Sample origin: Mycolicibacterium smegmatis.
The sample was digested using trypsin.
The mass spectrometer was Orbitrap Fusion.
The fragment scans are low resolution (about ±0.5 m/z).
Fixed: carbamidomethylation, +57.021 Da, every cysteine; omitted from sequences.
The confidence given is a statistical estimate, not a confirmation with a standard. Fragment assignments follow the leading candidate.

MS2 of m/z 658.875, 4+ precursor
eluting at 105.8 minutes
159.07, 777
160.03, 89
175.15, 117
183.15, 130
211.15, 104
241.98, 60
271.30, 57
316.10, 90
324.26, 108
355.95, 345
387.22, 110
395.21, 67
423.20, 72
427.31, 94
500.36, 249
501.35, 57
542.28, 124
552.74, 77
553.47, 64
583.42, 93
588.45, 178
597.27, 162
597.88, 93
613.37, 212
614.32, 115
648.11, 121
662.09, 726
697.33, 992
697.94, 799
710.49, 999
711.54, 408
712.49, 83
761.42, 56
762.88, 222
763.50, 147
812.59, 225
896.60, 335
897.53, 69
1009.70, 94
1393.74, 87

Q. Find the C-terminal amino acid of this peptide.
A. R, arginine.

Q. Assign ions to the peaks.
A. 175.15 [y1 +R], 387.22 [y3 +VL], 500.36 [y4 +L], 613.37 [y5 +L], 710.49 [y6 +P], 355.95 [y6++], 896.60 [y7 +W], 1009.70 [y8 +L], 427.31 [b4], 597.27 [b11++], 662.09 [b12++ +E], 1393.74 [b13 +A], 697.33 [b13++], 762.88 [b14++ +M], 812.59 [b15++ +V], 542.28 [b15+++], 271.30 [y2-NH3], 761.42 [b7-H2O], 588.45 [b11-H2O++], 159.07 [imm W], 501.35 [y4 iso1], 711.54 [y6 iso1], 897.53 [y7 iso1]

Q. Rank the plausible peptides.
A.
- AFHAVRPLSVDEAMVLWPLLVLR | 0.99

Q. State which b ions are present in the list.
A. b4, b11, b12, b13, b14 and b15.

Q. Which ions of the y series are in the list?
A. y1, y3, y4, y5, y6, y7 and y8.